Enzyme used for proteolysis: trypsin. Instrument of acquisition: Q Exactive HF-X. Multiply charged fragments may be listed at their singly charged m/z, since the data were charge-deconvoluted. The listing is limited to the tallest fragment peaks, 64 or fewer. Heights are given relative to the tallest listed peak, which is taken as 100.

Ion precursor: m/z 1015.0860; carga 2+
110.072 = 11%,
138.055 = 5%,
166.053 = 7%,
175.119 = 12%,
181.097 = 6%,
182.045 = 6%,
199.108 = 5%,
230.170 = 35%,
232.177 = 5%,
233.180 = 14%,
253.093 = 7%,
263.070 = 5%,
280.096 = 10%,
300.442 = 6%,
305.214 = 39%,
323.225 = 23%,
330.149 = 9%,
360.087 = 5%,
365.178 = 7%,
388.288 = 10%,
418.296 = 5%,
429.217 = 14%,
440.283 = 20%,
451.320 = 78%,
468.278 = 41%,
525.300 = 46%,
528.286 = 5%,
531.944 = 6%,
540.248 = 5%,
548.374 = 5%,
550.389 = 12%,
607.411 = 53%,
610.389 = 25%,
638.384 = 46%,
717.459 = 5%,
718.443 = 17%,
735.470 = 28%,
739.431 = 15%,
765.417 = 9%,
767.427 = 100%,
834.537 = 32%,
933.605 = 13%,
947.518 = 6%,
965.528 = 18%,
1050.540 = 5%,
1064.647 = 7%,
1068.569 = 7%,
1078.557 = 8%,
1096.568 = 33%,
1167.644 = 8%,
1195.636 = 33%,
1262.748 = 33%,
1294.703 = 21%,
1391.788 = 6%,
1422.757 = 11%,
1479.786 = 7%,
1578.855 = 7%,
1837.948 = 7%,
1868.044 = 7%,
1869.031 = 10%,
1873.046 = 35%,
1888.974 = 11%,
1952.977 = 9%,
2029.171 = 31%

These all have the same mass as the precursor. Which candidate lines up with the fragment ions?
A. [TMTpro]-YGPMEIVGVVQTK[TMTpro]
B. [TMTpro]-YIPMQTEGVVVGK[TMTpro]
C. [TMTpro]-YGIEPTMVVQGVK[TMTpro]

C: [TMTpro]-YGIEPTMVVQGVK[TMTpro]. Matches (b and y ions) = 4 for A, 5 for B and 20 for C.

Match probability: 99%
Marked peaks: 181.097 -> int PT-18; 199.108 -> int PT; 305.214 -> tag ion; 330.149 -> int PTM; 429.217 -> int PTMV; 440.283 -> a1; 451.320 -> y1; 468.278 -> b1; 525.300 -> b2; 528.286 -> int PTMVV; 550.389 -> y2; 607.411 -> y3; 610.389 -> a3; 638.384 -> b3; 717.459 -> y4-18; 718.443 -> y4-17; 735.470 -> y4; 739.431 -> a4; 767.427 -> b4; 834.537 -> y5; 933.605 -> y6; 947.518 -> b6-18; 965.528 -> b6; 1064.647 -> y7; 1068.569 -> a7; 1078.557 -> b7-18; 1096.568 -> b7; 1167.644 -> a8; 1195.636 -> b8; 1262.748 -> y9; 1294.703 -> b9; 1391.788 -> y10; 1422.757 -> b10; 1479.786 -> b11; 1578.855 -> b12; 2029.171 -> parent